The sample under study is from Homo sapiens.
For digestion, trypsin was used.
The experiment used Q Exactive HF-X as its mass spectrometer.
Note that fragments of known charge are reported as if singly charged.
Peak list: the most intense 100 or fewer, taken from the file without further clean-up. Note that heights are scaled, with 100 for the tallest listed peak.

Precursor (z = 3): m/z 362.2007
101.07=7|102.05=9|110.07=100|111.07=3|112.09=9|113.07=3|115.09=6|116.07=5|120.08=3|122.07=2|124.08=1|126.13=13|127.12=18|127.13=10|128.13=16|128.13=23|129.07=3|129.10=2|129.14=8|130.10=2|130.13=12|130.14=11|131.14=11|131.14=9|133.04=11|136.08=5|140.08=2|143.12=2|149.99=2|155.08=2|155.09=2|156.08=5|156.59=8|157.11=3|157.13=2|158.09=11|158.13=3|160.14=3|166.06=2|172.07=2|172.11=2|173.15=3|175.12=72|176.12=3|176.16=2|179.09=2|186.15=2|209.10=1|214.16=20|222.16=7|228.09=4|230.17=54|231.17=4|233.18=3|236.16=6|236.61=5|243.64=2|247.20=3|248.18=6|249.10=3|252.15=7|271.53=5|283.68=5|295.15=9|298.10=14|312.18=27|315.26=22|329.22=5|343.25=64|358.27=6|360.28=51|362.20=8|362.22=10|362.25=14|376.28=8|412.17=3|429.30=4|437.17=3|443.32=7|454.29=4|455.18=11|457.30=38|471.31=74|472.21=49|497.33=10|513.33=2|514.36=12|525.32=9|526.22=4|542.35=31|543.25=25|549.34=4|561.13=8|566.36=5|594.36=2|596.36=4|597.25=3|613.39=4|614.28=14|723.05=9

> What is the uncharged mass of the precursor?
1083.580 Da, obtained as 3 × (m/z − 1.00728).

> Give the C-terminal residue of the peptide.
R, arginine.

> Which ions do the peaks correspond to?
y1 +R 175.12, y2 +H 312.18, y2²⁺ 156.59, y3 +C[+57.0215] 472.21, y3²⁺ 236.61, y4 +A 543.25, y5 +A 614.28, b1 +[+229.1629]-L 343.25, b2 +Q 471.31, b3 +A 542.35, b4 +A 613.39, y1-H2O 157.11, y1-NH3 158.09, y2-NH3 295.15, y3-NH3 455.18, y3-NH3²⁺ 228.09, y4-NH3 526.22, y5-NH3 597.25, b2-NH3 454.29, b3-NH3 525.32, b4-NH3 596.36, a1 315.26, a2 443.32, a3 514.36, precursor³⁺ 362.20, int. C[+57.0215]H 298.10, imm(Q) 101.07, imm(H) 110.07, imm(R-NH3) 112.09, imm(C(cam)) 133.04, intact tag 230.17, reporter 126.13, reporter 127.12, reporter 127.13, reporter 128.13, reporter 128.13, reporter 129.14, reporter 130.13, reporter 130.14, reporter 131.14, reporter 131.14, imm(H) M+1 111.07, y1 M+1 176.12, intact tag M+1 231.17

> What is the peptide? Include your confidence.
[+229.1629]-LQAAC[+57.0215]HR - 99%

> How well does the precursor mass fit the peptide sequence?
m/z calculated: 362.2010. Resulting error: -0.7 ppm.

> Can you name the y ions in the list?
y1, y2, y3, y4 and y5.